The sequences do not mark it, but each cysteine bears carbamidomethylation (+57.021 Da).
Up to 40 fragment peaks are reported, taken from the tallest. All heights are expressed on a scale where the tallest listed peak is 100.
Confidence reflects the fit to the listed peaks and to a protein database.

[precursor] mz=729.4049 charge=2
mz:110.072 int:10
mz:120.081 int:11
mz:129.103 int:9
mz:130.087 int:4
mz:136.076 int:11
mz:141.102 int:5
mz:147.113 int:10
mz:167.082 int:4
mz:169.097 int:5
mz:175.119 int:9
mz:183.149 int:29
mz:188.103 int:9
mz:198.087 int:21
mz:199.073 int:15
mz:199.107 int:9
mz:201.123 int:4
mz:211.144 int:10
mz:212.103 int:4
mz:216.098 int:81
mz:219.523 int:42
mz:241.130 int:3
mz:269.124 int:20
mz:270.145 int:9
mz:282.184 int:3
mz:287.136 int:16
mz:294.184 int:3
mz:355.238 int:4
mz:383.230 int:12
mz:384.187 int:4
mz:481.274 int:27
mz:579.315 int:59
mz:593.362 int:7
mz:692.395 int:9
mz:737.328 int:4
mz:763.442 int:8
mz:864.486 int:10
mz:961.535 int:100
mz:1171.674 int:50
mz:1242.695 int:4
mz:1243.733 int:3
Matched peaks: y1 147.113, y2 294.184, y5 579.315, y6 692.395, y7 763.442, y8 864.486, y9 961.535, y9^2 481.274, y11 1171.674, y12 1242.695, b2 216.098, b3 287.136, b4 384.187, y1-H2O 129.103, y1-NH3 130.087, b2-H2O 198.087, b2-NH3 199.073, b3-H2O 269.124, a2 188.103, int. AP-CO 141.102, int. AP 169.097, int. PI-CO 183.149, int. PT 199.107, int. PI 211.144, int. TAP 270.145, int. API 282.184, int. TAPI 383.230, F immonium 120.081
Candidates:
1. NTAPIPTALPSTFK [0.99]
Mods: none; Chemical formula: C67H108N16O20; Mass error: +1.8 ppm; Share of listed intensity explained: 84%; Bonds covered: 10 of 13; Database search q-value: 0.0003; Protein: 26S proteasome non-ATPase regulatory subunit 1 (Rpn2, Q9V3P6); Position in protein: 273-286; Measured neutral mass: 1456.795 Da; Stretches of unproven order: N1-T2, P10-T12

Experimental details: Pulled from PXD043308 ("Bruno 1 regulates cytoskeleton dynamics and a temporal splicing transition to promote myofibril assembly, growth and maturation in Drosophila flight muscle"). The sample derives from Drosophila melanogaster. Protein digestion was performed with trypsin. For these measurements the instrument was Q Exactive HF and fragmentation was done by HCD.